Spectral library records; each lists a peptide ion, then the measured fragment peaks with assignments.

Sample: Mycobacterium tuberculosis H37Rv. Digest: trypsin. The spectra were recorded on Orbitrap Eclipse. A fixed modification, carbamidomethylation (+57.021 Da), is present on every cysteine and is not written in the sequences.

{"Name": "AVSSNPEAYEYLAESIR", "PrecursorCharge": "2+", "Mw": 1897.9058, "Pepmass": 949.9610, "m_z": [1440.702, 1394.436, 1343.655, 1325.631, 1297.745, 1214.607, 1196.654, 1143.570, 1097.618, 1096.625, 1010.586, 980.506, 910.520, 851.464, 753.314, 725.314, 688.399, 653.415, 652.421, 590.250, 576.327, 575.316, 523.024, 504.278, 461.204, 457.259, 442.197, 433.205, 391.198, 375.235, 358.210, 342.138, 330.192, 327.167, 310.143, 309.157, 298.141, 293.114, 289.116, 288.203, 284.122, 274.104, 271.179, 271.104, 266.112, 261.122, 258.144, 240.134, 227.103, 223.108, 213.086, 201.123, 200.103, 199.108, 195.077, 181.656, 175.119, 171.113, 169.134, 158.092, 155.117, 143.118, 141.066, 140.736, 136.076, 129.102, 120.080, 115.087, 110.071], "rel": [999, 67, 209, 99, 84, 760, 72, 844, 129, 118, 94, 441, 105, 602, 82, 110, 208, 97, 94, 162, 65, 244, 63, 137, 87, 132, 108, 96, 70, 261, 102, 96, 685, 98, 74, 77, 419, 103, 85, 58, 71, 176, 81, 101, 61, 59, 116, 112, 420, 68, 71, 70, 57, 144, 63, 242, 380, 315, 61, 96, 49, 368, 51, 52, 175, 118, 86, 68, 49], "ion": ["y12", "", "y11", "y11-H2O", "", "y10", "", "y9", "", "", "", "y8", "", "y7", "int PEAYEY", "", "y6", "", "", "int PEAYE", "", "y5", "", "y4", "int PEAY", "", "b5-NH3", "", "", "y3", "y3-NH3", "", "", "b4-H2O", "", "", "int PEA", "int YE", "int SSN", "y2", "", "", "y2-NH3", "int SSN-H2O", "", "", "b3", "b3-H2O", "int PE", "", "", "int SI", "", "int PE-CO", "", "", "y1", "b2", "", "y1-NH3", "", "a2", "", "", "imm(Y)", "", "", "", ""]}
Reliability: 99%

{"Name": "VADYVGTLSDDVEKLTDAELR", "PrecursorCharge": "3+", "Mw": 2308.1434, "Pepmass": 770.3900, "m_z": [1490.743, 1404.710, 1403.689, 1296.680, 1288.681, 1284.562, 1225.558, 1197.606, 1173.644, 1154.520, 1140.578, 1124.523, 1088.501, 1074.581, 1071.568, 1070.528, 1058.537, 1043.538, 1040.477, 1037.493, 1012.506, 1001.508, 986.505, 945.537, 936.444, 930.984, 928.408, 927.391, 926.436, 921.974, 887.441, 885.494, 884.536, 881.449, 872.439, 865.407, 852.940, 817.443, 812.366, 802.414, 745.873, 736.363, 727.341, 724.372, 704.359, 702.348, 697.334, 688.322, 670.313, 644.843, 623.281, 614.352, 613.283, 609.348, 603.309, 600.379, 599.306, 584.252, 570.794, 529.348, 508.249, 501.242, 496.265, 488.284, 485.184, 449.204, 421.208, 393.225, 378.167, 359.204, 356.140, 350.135, 344.147, 340.189, 330.191, 318.094, 288.203, 286.140, 279.098, 272.171, 258.145, 254.150, 251.103, 240.135, 235.145, 228.135, 225.098, 223.108, 215.139, 201.123, 187.144, 181.654, 177.102, 175.119, 171.113, 158.092, 143.118, 136.076, 129.102, 120.081], "rel": [208, 106, 182, 103, 193, 153, 257, 716, 230, 106, 415, 238, 121, 573, 115, 161, 95, 171, 260, 195, 153, 90, 85, 477, 272, 418, 84, 534, 112, 91, 410, 140, 93, 999, 270, 359, 147, 561, 160, 254, 402, 267, 139, 148, 529, 98, 180, 93, 115, 151, 236, 170, 170, 306, 194, 91, 249, 316, 194, 95, 170, 94, 177, 586, 171, 258, 427, 147, 139, 169, 127, 283, 112, 118, 306, 101, 306, 929, 209, 137, 100, 194, 505, 146, 171, 86, 194, 243, 114, 147, 134, 98, 106, 349, 262, 98, 374, 429, 119, 424], "ion": ["y13", "", "y12", "", "y11", "", "", "", "y10", "", "", "", "", "y9", "", "", "", "", "", "", "y18++", "", "", "y8", "", "y17++", "", "", "", "y17-H2O++", "", "", "", "y16++", "y16-H2O++", "", "y15++", "y7", "", "y14++", "y13++", "", "", "", "y6", "y12++", "", "", "", "y11++", "", "", "", "", "y5", "", "", "", "", "", "", "", "", "y4", "", "b4", "a4", "", "int DYV", "", "", "int ADY", "int DVE", "", "", "int SDD", "y2", "b3", "int DY", "", "a3", "", "int DY-CO", "", "", "", "", "", "int TL", "int LS", "int TL-CO", "", "", "y1", "b2", "y1-NH3", "a2", "imm(Y)", "", ""]}
Reliability: 99%